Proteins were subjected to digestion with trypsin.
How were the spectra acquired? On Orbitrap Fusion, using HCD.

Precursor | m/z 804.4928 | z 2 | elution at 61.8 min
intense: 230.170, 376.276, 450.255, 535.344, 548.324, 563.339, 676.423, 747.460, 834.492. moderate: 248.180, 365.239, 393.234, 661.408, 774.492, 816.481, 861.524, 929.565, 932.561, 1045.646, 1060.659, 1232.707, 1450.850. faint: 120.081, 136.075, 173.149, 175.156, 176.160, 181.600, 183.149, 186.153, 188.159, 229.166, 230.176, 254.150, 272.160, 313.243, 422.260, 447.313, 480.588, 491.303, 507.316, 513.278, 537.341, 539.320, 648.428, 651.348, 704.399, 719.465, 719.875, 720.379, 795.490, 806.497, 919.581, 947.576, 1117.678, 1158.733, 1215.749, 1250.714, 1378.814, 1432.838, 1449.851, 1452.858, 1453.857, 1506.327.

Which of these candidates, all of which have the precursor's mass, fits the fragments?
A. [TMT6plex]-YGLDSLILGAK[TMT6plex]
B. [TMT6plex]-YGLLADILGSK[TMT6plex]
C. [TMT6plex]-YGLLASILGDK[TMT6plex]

Option C: [TMT6plex]-YGLLASILGDK[TMT6plex]. Ion matches (b and y): 9 for A, 12 for B and 20 for C.

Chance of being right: 0.99
Explained peaks:
230.170  intact tag
376.276  y1
563.339  b3
834.492  b6
450.255  b2
676.423  b4
535.344  a3
548.324  y3
747.460  b5
661.408  y4
365.239  a1
393.234  b1
932.561  y7
861.524  y6
816.481  b6-H2O
1045.646  y8
929.565  b7-H2O
1232.707  b10
774.492  y5
1060.659  b8
947.576  b7
648.428  a4
491.303  y2
1215.749  y10
806.497  a6
919.581  a7
719.465  a5
422.260  a2
795.490  prec-H2O++
254.150  LAS-H2O internal
1117.678  b9
136.075  Imm-Y
1158.733  y9
272.160  LAS internal